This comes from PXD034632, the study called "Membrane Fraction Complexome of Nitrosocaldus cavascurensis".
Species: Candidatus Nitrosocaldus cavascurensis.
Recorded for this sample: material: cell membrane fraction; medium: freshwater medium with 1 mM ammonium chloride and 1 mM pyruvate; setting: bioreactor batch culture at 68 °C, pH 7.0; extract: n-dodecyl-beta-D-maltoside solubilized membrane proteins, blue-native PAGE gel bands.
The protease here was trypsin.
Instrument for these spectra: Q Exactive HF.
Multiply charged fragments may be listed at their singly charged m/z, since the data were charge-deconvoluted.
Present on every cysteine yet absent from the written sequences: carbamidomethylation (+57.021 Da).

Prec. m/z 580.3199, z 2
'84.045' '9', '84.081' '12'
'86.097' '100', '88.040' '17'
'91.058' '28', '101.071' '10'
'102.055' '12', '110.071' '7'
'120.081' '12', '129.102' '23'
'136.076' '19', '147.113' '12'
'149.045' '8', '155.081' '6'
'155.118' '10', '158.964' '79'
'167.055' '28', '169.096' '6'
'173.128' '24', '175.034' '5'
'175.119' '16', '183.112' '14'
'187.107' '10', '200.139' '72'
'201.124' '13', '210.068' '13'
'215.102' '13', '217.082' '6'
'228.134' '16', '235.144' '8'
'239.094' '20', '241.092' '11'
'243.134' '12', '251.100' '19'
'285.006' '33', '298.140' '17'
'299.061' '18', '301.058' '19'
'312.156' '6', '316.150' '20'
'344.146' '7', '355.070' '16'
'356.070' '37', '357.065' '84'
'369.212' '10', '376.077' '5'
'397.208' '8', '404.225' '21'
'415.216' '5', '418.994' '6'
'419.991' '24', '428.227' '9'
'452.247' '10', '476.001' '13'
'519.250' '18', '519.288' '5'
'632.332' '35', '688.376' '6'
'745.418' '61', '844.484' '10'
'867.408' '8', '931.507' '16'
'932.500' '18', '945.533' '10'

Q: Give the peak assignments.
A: 175.119 y1 +R, 404.225 y4 +TAG, 519.250 y5 +D, 632.332 y6 +I, 745.418 y7 +L, 844.484 y8 +V, 945.533 y9 +T, 215.102 b2 +VD, 316.150 b3 +T, 415.216 b4 +V, 298.140 b3-H2O, 397.208 b4-H2O, 187.107 a2, 86.097 immonium L/I, 88.040 immonium D

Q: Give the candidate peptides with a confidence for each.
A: {"VDTVLIDTAGR": "99%"}

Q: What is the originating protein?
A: Signal recognition particle receptor FtsY (ftsY, A0A2K5ASV4), residues 190 to 200.

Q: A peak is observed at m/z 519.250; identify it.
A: The peak at m/z 519.250 belongs to y5, i.e. the last 5 residues (DTAGR), charge 1+.

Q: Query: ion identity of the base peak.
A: You are looking at immonium L/I at m/z 86.097, which corresponds to the immonium ion of leucine or isoleucine.